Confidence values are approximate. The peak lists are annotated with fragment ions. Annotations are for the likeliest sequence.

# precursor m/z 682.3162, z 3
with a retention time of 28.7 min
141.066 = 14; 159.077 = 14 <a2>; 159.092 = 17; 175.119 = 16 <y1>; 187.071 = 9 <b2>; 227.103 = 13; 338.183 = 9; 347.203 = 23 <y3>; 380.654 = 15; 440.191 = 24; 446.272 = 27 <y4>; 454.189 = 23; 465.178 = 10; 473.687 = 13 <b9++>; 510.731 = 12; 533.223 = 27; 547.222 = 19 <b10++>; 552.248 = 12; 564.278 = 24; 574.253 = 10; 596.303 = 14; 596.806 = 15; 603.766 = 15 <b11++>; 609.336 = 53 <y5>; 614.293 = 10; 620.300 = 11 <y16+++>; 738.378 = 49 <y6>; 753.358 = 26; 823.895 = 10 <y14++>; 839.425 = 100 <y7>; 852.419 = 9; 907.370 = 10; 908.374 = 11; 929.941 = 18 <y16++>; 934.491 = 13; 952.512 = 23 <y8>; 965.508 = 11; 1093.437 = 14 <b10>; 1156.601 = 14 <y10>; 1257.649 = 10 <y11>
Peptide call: ADPDHDHTGFLTEYVATR
How sure: secure
Other contenders: none
PTMs: none; Intensity explained: 57%; Backbone bonds with an ion: 12 of 17; Organism: Homo sapiens; Precursor neutral mass: 2043.927 Da; Residues whose order the peaks leave open: A1-D2, P3-D4, H5-H7, A16-T17

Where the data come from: Sample from Homo sapiens. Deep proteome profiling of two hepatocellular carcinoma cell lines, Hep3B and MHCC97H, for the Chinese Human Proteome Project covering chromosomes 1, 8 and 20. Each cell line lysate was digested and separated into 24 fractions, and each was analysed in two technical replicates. Recorded for this sample: run type: fraction series; strain: Hep3B; material: cells; health: hepatocellular carcinoma; method: Q Exactive, data-dependent LC-MS/MS; fraction: fraction 2. How were the ions fragmented? By HCD.